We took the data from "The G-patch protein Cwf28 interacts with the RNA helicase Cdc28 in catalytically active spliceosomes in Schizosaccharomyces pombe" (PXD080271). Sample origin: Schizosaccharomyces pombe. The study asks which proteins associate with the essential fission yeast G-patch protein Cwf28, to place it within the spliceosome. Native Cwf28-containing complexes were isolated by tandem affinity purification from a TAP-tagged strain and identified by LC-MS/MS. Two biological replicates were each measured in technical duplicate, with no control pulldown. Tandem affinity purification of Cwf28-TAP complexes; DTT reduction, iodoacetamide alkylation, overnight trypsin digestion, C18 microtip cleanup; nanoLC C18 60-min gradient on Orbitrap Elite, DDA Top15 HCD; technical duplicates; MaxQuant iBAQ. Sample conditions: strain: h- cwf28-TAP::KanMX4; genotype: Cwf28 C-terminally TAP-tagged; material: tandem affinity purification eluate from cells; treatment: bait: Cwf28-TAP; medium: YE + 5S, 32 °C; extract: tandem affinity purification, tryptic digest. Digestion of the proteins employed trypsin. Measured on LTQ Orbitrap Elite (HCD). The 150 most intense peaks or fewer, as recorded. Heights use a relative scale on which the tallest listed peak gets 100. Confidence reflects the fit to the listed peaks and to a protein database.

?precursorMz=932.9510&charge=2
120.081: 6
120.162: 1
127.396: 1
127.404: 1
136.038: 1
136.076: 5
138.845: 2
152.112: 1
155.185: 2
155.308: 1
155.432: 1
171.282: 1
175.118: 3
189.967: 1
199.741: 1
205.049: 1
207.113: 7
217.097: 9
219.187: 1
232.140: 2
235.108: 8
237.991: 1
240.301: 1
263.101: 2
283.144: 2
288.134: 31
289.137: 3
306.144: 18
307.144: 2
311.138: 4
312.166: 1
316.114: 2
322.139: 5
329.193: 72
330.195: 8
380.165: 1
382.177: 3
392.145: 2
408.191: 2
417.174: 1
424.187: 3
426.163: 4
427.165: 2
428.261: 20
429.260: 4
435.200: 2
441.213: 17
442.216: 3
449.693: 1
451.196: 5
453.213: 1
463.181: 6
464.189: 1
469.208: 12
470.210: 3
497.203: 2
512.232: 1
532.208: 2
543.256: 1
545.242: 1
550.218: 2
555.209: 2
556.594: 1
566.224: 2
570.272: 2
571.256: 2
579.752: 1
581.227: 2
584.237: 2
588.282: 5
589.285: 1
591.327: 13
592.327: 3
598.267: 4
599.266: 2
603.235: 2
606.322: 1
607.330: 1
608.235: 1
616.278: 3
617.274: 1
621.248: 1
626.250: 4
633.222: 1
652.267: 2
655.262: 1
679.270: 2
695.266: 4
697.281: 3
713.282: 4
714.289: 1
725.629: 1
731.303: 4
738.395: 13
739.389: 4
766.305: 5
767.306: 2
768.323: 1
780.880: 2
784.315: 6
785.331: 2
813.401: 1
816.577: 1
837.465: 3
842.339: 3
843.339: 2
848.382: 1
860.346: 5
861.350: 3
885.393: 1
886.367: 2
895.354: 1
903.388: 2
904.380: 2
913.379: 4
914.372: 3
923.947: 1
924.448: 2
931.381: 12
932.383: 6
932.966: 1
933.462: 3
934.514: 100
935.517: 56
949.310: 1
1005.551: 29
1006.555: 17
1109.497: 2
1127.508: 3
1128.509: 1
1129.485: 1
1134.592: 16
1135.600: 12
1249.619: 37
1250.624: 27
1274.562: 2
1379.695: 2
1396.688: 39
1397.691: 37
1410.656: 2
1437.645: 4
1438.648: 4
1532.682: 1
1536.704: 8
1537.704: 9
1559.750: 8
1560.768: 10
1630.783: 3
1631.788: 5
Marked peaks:
- 175.118: y(1) +R
- 232.140: y(2) +G
- 329.193: y(3) +P
- 428.261: y(4) +V
- 591.327: y(5) +Y
- 738.395: y(6) +F
- 837.465: y(7) +V
- 1005.551: y(9) +AP
- 1134.592: y(10) +E
- 1249.619: y(11) +D
- 1396.688: y(12) +F
- 1559.750: y(13) +Y
- 1630.783: y(14) +A
- 235.108: b(2) +FS
- 306.144: b(3) +A
- 469.208: b(4) +Y
- 616.278: b(5) +F
- 731.303: b(6) +D
- 860.346: b(7) +E
- 1127.508: b(10) +APV
- 1274.562: b(11) +F
- 1437.645: b(12) +Y
- 1536.704: b(13) +V
- 312.166: y(3)-NH3
- 217.097: b(2)-H2O
- 288.134: b(3)-H2O
- 451.196: b(4)-H2O
- 598.267: b(5)-H2O
- 842.339: b(7)-H2O
- 913.379: b(8)-H2O
- 1109.497: b(10)-H2O
- 207.113: a(2)
- 441.213: a(4)
- 588.282: a(5)
- 923.947: parent-H2O++
- 263.101: int. FD
- 283.144: int. YF-CO
- 311.138: int. YF
- 316.114: int. DEA
- 322.139: int. SAY
- 382.177: int. AYF
- 392.145: int. FDE
- 426.163: int. YFD
- 463.181: int. FDEA
- 497.203: int. AYFD
- 555.209: int. YFDE
- 120.081: imm F
- 136.076: imm Y
- 289.137: b(3)-H2O 13C
- 330.195: y(3) 13C
- 427.165: int. YFD 13C
- 429.260: y(4) 13C
- 442.216: a(4) 13C
- 464.189: int. FDEA 13C
- 470.210: b(4) 13C
- 589.285: a(5) 13C
- 592.327: y(5) 13C
- 599.266: b(5)-H2O 13C
- 843.339: b(7)-H2O 13C
- 861.350: b(7) 13C
- 924.448: parent-H2O++ 13C
- 1006.555: y(9) 13C
- 1128.509: b(10) 13C
- 1135.600: y(10) 13C
- 1250.624: y(11) 13C
- 1397.691: y(12) 13C
- 1438.648: b(12) 13C
- 1537.704: b(13) 13C
- 1631.788: y(14) 13C
Candidates:
1. FSAYFDEAPVFYVPGR, almost certain, 99%
Elemental formula: C91H121N19O24
Monoisotopic mass: 1863.8832 Da
Mass error: +2.3 ppm
Share of listed intensity explained: 66%
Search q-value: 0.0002
Taxon: Schizosaccharomyces pombe
Order taken from the database: F1-S2, A8-P9